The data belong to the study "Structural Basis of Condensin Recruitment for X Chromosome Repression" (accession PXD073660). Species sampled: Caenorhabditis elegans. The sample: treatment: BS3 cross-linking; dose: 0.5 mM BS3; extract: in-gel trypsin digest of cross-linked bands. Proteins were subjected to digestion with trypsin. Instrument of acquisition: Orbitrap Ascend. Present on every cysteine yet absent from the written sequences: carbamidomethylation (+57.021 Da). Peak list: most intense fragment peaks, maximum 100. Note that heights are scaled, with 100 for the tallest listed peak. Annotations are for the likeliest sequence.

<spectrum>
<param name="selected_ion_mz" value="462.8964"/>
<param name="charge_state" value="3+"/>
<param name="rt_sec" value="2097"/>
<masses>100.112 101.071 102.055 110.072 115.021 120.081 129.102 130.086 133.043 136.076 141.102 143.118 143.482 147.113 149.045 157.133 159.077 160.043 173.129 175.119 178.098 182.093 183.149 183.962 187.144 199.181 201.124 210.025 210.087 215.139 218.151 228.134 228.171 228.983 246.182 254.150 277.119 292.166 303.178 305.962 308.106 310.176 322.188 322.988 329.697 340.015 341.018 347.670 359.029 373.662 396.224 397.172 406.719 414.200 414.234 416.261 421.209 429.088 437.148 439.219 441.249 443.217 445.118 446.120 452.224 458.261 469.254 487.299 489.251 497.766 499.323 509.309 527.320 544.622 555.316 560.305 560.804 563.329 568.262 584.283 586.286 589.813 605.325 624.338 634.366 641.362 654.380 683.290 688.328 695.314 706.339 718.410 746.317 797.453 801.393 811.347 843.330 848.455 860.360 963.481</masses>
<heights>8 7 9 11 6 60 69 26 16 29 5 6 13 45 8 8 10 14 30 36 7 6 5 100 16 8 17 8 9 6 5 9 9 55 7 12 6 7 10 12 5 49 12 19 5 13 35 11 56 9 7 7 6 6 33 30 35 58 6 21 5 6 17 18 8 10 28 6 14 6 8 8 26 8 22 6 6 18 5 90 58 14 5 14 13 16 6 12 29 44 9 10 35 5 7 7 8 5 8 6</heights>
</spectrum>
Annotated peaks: 147.113 is y1 +K | 310.176 is y2 +Y | 439.219 is y3 +E | 586.286 is y4 +F | 746.317 is y5 +C | 373.662 is y5++ | 860.360 is y6 +N | 228.171 is b2 +KV | 414.234 is b4 +GE | 527.320 is b5 +L | 641.362 is b6 +N | 801.393 is b7 +C | 129.102 is y1-H2O | 130.086 is y1-NH3 | 292.166 is y2-H2O | 421.209 is y3-H2O | 843.330 is y6-NH3 | 396.224 is b4-H2O | 509.309 is b5-H2O | 624.338 is b6-NH3 | 499.323 is a5 | 414.200 is int GELN | 437.148 is int CFE | 102.055 is imm(E) | 120.081 is imm(F) | 133.043 is imm(C(cam)) | 136.076 is imm(Y)
ID: KVGELNCFEYK - 0.99
Modified residues: only the fixed ones
Chemical formula: C62H95N15O19S
Theoretical neutral mass: 1385.6649 Da
Intensity explained: 35%
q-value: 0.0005
Species: Caenorhabditis elegans
Observed mass: 1385.667 Da
Order not shown by the fragments: K1-V2, G3-E4